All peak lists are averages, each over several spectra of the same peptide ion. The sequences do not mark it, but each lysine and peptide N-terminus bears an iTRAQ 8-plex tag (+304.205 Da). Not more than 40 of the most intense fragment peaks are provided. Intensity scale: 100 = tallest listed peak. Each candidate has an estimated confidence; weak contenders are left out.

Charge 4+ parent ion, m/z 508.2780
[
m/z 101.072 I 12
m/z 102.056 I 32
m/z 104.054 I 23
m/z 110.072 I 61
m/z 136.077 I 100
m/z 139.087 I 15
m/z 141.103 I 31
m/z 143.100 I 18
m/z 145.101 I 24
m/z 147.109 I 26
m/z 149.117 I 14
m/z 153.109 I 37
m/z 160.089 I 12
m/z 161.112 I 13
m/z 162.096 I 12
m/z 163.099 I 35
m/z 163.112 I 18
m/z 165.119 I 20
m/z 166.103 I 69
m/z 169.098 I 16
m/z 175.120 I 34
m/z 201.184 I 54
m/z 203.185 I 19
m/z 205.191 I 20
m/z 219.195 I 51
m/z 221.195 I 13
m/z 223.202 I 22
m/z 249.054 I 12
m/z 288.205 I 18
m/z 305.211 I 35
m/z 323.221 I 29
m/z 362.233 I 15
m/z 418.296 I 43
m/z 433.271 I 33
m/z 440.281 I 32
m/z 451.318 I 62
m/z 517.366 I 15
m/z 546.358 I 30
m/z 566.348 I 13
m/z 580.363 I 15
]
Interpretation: LVEEGTDPAYAEK (90%)
Modified residues: only the fixed ones | Intensity explained: 26% | Cleavages seen: 4 of 12 | Organism: Escherichia coli
Fragment ions:
[
m/z 101.072 I 12 <?>
m/z 102.056 I 32 <Imm-E>
m/z 104.054 I 23 <?>
m/z 110.072 I 61 <?>
m/z 136.077 I 100 <Imm-Y>
m/z 139.087 I 15 <?>
m/z 141.103 I 31 <?>
m/z 143.100 I 18 <?>
m/z 145.101 I 24 <?>
m/z 147.109 I 26 <?>
m/z 149.117 I 14 <?>
m/z 153.109 I 37 <?>
m/z 160.089 I 12 <?>
m/z 161.112 I 13 <?>
m/z 162.096 I 12 <?>
m/z 163.099 I 35 <?>
m/z 163.112 I 18 <?>
m/z 165.119 I 20 <?>
m/z 166.103 I 69 <?>
m/z 169.098 I 16 <?>
m/z 175.120 I 34 <?>
m/z 201.184 I 54 <?>
m/z 203.185 I 19 <?>
m/z 205.191 I 20 <?>
m/z 219.195 I 51 <?>
m/z 221.195 I 13 <?>
m/z 223.202 I 22 <?>
m/z 249.054 I 12 <?>
m/z 288.205 I 18 <?>
m/z 305.211 I 35 <whole tag>
m/z 323.221 I 29 <?>
m/z 362.233 I 15 <?>
m/z 418.296 I 43 <b1>
m/z 433.271 I 33 <?>
m/z 440.281 I 32 <?>
m/z 451.318 I 62 <y1>
m/z 517.366 I 15 <b2>
m/z 546.358 I 30 <?>
m/z 566.348 I 13 <?>
m/z 580.363 I 15 <y2>
]

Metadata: The sample is from Escherichia coli. The method of fragmentation was HCD.